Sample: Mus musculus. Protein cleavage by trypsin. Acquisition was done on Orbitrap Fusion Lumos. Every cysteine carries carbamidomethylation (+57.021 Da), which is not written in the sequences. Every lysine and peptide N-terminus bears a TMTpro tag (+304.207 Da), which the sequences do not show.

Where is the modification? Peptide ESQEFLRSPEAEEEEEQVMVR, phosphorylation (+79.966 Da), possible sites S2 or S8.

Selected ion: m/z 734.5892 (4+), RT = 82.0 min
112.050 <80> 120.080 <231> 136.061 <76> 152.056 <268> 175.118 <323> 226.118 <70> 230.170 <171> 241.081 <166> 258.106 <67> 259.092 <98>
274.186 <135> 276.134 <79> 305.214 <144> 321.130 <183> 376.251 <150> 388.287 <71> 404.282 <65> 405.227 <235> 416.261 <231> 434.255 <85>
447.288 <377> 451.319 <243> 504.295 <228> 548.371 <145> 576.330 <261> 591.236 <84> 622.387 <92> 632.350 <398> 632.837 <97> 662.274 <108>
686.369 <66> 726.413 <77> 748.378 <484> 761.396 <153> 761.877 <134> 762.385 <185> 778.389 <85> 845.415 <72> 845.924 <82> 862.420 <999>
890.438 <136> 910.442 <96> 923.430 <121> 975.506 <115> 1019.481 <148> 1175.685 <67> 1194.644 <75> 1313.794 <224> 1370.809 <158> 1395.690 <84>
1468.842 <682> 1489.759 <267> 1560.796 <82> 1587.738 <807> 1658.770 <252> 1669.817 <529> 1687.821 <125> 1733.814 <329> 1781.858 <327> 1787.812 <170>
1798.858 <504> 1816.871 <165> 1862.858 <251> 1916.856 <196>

A modification at S8 accounts for b(4) at 778.389 and b(7) at 1194.644, whereas one at S2 does not. The modification is located at S8, i.e. ESQEFLRS[Phospho]PEAEEEEEQVMVR.

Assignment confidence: very strong
Fragment annotation: {"120.080": "immonium F", "175.118": "y(1)", "274.186": "y(2)", "305.214": "whole tag", "405.227": "y(3)", "434.255": "b(1)", "504.295": "y(4)", "632.350": "y(5)", "761.396": "y(6)", "778.389": "b(4)", "845.415": "b(12)-H3PO4++", "845.924": "b(12)-H3PO4++ 13C", "890.438": "y(7)", "1019.481": "y(8)", "1194.644": "b(7)", "1489.759": "b(10)-H3PO4", "1560.796": "b(11)-H3PO4", "1587.738": "b(10)", "1658.770": "b(11)", "1787.812": "b(12)", "1916.856": "b(13)"}